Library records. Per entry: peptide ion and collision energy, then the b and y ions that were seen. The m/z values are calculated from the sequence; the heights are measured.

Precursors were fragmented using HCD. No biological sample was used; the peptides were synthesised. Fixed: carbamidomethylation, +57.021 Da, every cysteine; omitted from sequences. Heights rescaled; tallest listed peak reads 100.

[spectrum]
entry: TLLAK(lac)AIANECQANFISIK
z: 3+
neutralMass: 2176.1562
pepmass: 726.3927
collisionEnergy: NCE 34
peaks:
147.113/55.96 = y1
215.139/93.60 = b2
260.197/20.72 = y2
300.192/5.45 = b5^2
328.223/30.71 = b3
335.710/3.02 = b6^2
347.229/100.00 = y3
399.260/22.75 = b4
460.313/35.72 = y4
599.376/24.44 = b5
607.381/32.93 = y5
670.413/60.94 = b6
721.424/49.90 = y6
754.382/3.87 = y13^2
783.497/29.03 = b7
792.461/95.31 = y7
854.535/9.67 = b8
920.520/48.56 = y8
968.578/3.61 = b9
1097.620/9.27 = b10

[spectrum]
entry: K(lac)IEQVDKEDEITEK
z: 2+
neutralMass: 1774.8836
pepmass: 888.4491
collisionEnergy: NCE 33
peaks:
147.113/61.08 = y1
276.155/40.84 = y2
314.207/100.00 = b2
377.203/88.92 = y3
443.250/61.82 = b3
490.287/32.30 = y4
571.309/38.65 = b4
579.288/7.54 = b9^2
619.330/27.37 = y5
643.809/11.97 = b10^2
667.328/6.87 = y11^2
670.377/21.84 = b5
731.849/39.62 = y12^2
734.357/21.13 = y6
750.875/8.21 = b12^2
785.404/14.56 = b6
788.391/24.55 = y13^2
863.399/26.20 = y7
913.499/6.09 = b7
991.494/44.12 = y8
1042.542/11.32 = b8
1106.521/94.82 = y9
1157.568/21.19 = b9
1205.590/69.38 = y10
1286.611/42.19 = b10
1333.648/29.57 = y11
1399.695/21.86 = b11
1462.691/78.37 = y12
1500.743/7.22 = b12
1575.775/9.25 = y13

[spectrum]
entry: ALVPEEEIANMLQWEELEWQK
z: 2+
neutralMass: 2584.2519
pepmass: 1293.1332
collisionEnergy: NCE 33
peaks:
147.113/27.59 = y1
185.128/80.27 = b2
461.251/100.00 = y3
590.293/42.85 = y4
832.420/46.22 = y6
1147.542/57.37 = y8
1388.684/63.67 = y10

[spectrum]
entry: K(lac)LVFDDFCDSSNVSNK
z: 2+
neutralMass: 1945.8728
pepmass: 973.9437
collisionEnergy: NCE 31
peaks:
147.113/37.40 = y1
261.156/8.76 = y2
314.207/99.02 = b2
348.188/57.03 = y3
413.276/100.00 = b3
447.256/5.31 = y4
505.714/6.60 = y9^2
560.344/4.66 = b4
561.299/8.01 = y5
606.766/5.08 = b9^2
648.331/1.58 = y6
735.363/27.03 = y7
800.353/3.00 = b13^2
850.390/5.25 = y8
900.891/0.82 = b15^2
937.467/0.98 = b7
1299.556/2.49 = b10
1386.588/0.74 = b11

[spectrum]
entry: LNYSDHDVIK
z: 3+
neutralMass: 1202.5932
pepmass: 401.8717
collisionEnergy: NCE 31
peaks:
147.113/100.00 = y1
228.134/25.22 = b2
260.197/36.55 = y2
306.179/16.54 = y5^2
359.265/18.43 = y3
363.693/9.69 = y6^2
391.198/1.96 = b3
407.209/45.95 = y7^2
423.175/3.46 = b7^2
474.292/16.78 = y4
488.740/83.01 = y8^2
529.251/3.34 = b9^2
545.762/31.93 = y9^2
611.351/26.00 = y5
726.378/26.12 = y6
813.410/61.77 = y7
845.342/1.66 = b7
944.411/9.34 = b8
976.473/4.98 = y8

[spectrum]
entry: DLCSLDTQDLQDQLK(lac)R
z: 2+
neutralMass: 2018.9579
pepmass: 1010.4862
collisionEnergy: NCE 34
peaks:
175.119/51.17 = y1
229.118/65.28 = b2
375.235/35.40 = y2
488.319/27.00 = y3
616.378/69.78 = y4
731.405/47.51 = y5
859.463/48.63 = y6
972.547/70.26 = y7
1087.574/77.10 = y8
1215.633/38.43 = y9
1316.680/72.90 = y10
1431.707/100.00 = y11
1544.792/23.51 = y12
1631.823/27.59 = y13

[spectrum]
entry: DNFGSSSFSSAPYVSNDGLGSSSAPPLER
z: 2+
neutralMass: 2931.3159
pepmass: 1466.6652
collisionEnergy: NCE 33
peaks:
175.119/18.05 = y1
230.077/5.58 = b2
304.162/5.50 = y2
514.298/8.91 = y4
521.199/7.52 = b5
611.351/100.00 = y5
682.388/9.08 = y6
769.420/10.17 = y7
856.452/9.88 = y8
1000.506/25.83 = y10
1113.590/6.02 = y11
1170.611/33.08 = y12
1285.638/11.38 = y13
1399.681/9.04 = y14
1486.713/35.18 = y15
1585.782/9.17 = y16
1845.898/40.80 = y18
1916.935/6.92 = y19

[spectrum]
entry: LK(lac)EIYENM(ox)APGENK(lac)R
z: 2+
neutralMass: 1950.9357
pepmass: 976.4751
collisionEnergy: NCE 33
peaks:
175.119/11.41 = y1
314.207/59.57 = b2
375.235/4.69 = y2
443.250/80.32 = b3
489.278/15.53 = y3
556.334/10.04 = b4
618.321/3.07 = y4
675.342/6.95 = y5
719.397/1.93 = b5
755.354/11.99 = y12^2
772.395/100.00 = y6
843.432/32.93 = y7
962.483/1.27 = b7
990.467/8.90 = y8
1104.510/18.14 = y9
1233.553/19.13 = y10
1396.616/25.93 = y11
1509.700/11.25 = y12
1638.743/8.55 = y13

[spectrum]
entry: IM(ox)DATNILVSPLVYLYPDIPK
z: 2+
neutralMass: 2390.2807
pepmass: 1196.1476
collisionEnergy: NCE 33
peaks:
147.113/4.14 = y1
244.166/60.69 = y2
261.127/19.27 = b2
357.250/13.35 = y3
376.154/45.31 = b3
447.191/16.60 = b4
472.277/2.36 = y4
548.238/6.82 = b5
569.329/100.00 = y5
659.376/4.36 = y11^2
662.281/31.76 = b6
732.393/37.06 = y6
775.365/29.81 = b7
845.477/15.66 = y7
888.450/4.67 = b8
987.518/2.59 = b9
1008.540/18.59 = y8
1107.609/5.69 = y9
1317.745/28.98 = y11
1404.777/45.70 = y12
1503.846/22.62 = y13
1616.930/24.12 = y14
1730.014/5.74 = y15

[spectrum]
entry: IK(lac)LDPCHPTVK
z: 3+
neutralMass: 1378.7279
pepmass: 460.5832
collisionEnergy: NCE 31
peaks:
147.113/82.08 = y1
222.644/3.14 = y4^2
246.181/17.59 = y2
291.174/10.50 = y5^2
314.207/100.00 = b2
347.229/11.07 = y3
400.205/0.40 = b6^2
444.282/53.91 = y4
542.318/32.59 = b4
567.784/0.48 = b9^2
581.341/27.22 = y5
617.318/1.92 = b10^2
639.371/2.45 = b5
799.402/6.99 = b6
1134.561/1.90 = b9

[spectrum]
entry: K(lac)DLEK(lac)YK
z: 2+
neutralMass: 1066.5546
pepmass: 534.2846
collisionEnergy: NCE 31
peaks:
147.113/43.07 = y1
310.176/44.21 = y2
316.150/70.95 = b2
320.171/0.72 = y4^2
379.700/0.64 = b5^2
429.234/32.20 = b3
461.232/0.84 = b6^2
510.292/51.46 = y3
558.277/22.81 = b4
639.335/39.99 = y4
752.419/85.89 = y5
758.393/5.78 = b5
867.446/100.00 = y6
921.456/0.31 = b6